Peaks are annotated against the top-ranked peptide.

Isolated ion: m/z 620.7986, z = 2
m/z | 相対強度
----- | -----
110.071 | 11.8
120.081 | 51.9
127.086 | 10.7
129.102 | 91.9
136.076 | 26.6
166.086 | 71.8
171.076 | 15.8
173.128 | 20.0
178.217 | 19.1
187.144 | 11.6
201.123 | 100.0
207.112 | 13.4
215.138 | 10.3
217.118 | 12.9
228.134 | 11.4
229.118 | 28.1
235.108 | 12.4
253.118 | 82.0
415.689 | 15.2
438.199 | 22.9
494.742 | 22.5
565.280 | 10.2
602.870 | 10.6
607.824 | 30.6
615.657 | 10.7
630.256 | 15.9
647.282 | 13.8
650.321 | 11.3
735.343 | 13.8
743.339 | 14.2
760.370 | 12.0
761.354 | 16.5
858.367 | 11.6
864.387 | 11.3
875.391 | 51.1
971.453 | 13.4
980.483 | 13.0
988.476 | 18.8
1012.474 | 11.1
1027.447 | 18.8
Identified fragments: y1 at 166.086; y2 at 253.118; y8 at 1012.474; b2 at 229.118; b6 at 761.354; b7 at 875.391; b7(2+) at 438.199; b8 at 988.476; b8(2+) at 494.742; y2-H2O at 235.108; b6-H2O at 743.339; b7-NH3 at 858.367; b8-NH3 at 971.453; a2 at 201.123; int. NL at 228.134; F immonium at 120.081
Matches:
- DIKEM[Oxidation]QNLSF: 99%
Mods: oxidation on M5
Error: +1.7 ppm
Intensity explained: 56%
Backbone bonds with an ion: 5 of 9
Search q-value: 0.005
From protein: Enoyl-CoA hydratase, mitochondrial (ECHS1, P30084)
Residues: 99-108
Taxon: Homo sapiens

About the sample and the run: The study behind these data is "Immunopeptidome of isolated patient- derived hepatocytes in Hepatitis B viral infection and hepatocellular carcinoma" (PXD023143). The specimen is from Homo sapiens. Recorded for this sample: extract: HLA-I bound peptides (immunoprecipitation). Was there a digestion step? No, the peptides were measured without protease treatment. These are HCD spectra acquired on Orbitrap Fusion Lumos.